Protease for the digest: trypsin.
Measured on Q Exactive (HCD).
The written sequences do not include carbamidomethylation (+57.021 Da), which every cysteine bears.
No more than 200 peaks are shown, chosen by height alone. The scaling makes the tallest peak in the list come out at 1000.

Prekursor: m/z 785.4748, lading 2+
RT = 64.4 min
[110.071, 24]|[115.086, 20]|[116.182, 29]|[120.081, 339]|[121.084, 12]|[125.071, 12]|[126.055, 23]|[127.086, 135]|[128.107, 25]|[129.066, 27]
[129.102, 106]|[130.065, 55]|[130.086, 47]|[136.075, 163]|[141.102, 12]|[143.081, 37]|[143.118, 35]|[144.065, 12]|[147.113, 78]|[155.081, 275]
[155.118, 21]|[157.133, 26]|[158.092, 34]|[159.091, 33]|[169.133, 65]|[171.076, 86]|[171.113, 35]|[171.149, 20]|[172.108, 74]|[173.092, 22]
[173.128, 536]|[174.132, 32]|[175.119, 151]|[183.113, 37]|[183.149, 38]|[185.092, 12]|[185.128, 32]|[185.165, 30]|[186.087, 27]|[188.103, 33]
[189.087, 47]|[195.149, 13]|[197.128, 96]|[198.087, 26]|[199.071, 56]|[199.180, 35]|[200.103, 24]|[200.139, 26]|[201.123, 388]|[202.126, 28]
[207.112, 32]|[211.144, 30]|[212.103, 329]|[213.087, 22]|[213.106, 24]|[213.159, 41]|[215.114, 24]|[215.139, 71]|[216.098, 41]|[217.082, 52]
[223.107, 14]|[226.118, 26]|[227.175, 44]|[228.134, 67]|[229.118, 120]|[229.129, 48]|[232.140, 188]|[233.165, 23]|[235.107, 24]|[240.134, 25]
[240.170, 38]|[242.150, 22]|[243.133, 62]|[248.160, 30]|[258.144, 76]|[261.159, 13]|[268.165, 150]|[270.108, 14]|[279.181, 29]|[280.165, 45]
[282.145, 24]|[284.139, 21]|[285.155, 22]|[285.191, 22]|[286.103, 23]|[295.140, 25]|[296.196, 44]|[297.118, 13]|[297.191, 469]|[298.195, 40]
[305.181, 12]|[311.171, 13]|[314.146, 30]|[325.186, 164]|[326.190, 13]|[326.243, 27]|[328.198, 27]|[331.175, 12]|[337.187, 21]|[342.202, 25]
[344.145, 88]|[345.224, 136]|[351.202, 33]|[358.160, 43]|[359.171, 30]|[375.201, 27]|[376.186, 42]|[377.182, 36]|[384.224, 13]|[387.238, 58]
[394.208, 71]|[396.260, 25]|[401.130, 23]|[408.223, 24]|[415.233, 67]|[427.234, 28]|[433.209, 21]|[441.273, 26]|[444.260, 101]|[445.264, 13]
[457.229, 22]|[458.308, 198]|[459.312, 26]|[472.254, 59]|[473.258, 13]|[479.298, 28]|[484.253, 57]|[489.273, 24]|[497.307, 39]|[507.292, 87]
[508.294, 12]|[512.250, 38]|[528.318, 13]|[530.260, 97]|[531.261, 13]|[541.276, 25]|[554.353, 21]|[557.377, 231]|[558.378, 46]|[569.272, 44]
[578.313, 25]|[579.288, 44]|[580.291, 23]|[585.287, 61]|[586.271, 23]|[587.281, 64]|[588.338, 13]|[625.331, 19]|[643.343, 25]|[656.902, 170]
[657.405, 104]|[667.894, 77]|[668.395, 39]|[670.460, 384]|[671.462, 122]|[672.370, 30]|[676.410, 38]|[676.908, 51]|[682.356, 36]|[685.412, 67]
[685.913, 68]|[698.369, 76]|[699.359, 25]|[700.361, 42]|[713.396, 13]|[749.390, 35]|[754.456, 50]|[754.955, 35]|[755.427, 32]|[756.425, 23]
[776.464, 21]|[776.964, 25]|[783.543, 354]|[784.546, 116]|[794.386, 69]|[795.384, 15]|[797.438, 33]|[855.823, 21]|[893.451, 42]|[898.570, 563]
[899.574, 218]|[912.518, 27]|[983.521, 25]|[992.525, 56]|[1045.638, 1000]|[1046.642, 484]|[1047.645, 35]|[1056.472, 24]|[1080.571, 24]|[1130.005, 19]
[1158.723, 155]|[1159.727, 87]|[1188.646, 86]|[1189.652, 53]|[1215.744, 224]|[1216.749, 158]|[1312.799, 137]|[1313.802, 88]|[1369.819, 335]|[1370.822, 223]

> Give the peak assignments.
120.081 F immonium | 121.084 F immonium 13C | 127.086 internal-GP-CO | 143.118 internal-GL-CO | 155.081 internal-GP | 158.092 y1-NH3 | 171.113 internal-GL | 173.128 a2 | 174.132 a2 13C | 175.119 y1 | 183.113 b2-H2O | 185.165 internal-IV-CO | 199.180 internal-II-CO | 201.123 b2 | 202.126 b2 13C | 212.103 internal-GPG | 213.106 internal-GPG 13C | 213.159 internal-IV | 215.114 y2-NH3 | 227.175 internal-II | 229.118 internal-DI | 232.140 y2 | 233.165 internal-LF-CO | 240.134 b3-H2O | 258.144 b3 | 261.159 internal-LF | 268.165 internal-PGL | 311.171 internal-VGPG | 325.186 internal-GPGL | 326.190 internal-GPGL 13C | 326.243 internal-IIV | 328.198 y3-NH3 | 337.187 b4-H2O | 342.202 internal-DII | 345.224 y3 | 376.186 internal-LFD | 394.208 b5-H2O | 415.233 internal-PGLF | 433.209 internal-GLFD | 441.273 internal-DIIV | 458.308 y4 | 459.312 y4 13C | 489.273 internal-LFDI | 507.292 b6-H2O | 508.294 b6-H2O 13C | 530.260 internal-PGLFD | 531.261 internal-PGLFD 13C | 557.377 y5 | 558.378 y5 13C | 643.343 internal-PGLFDI | 656.902 y12²⁺ | 657.405 y12²⁺ 13C | 670.460 y6 | 671.462 y6 13C | 672.370 b7 | 676.410 y13-H2O²⁺ | 676.908 y13-H2O²⁺ 13C | 685.412 y13²⁺ | 685.913 y13²⁺ 13C | 776.464 precursor-H2O²⁺ | 776.964 precursor-NH3²⁺ | 783.543 y7 | 784.546 y7 13C | 898.570 y8 | 899.574 y8 13C | 1045.638 y9 | 1046.642 y9 13C | 1047.645 y9 13C2 | 1158.723 y10 | 1159.727 y10 13C | 1215.744 y11 | 1216.749 y11 13C | 1312.799 y12 | 1313.802 y12 13C | 1369.819 y13 | 1370.822 y13 13C

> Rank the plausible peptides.
TVGPGLFDIIVLLGR, probability 99%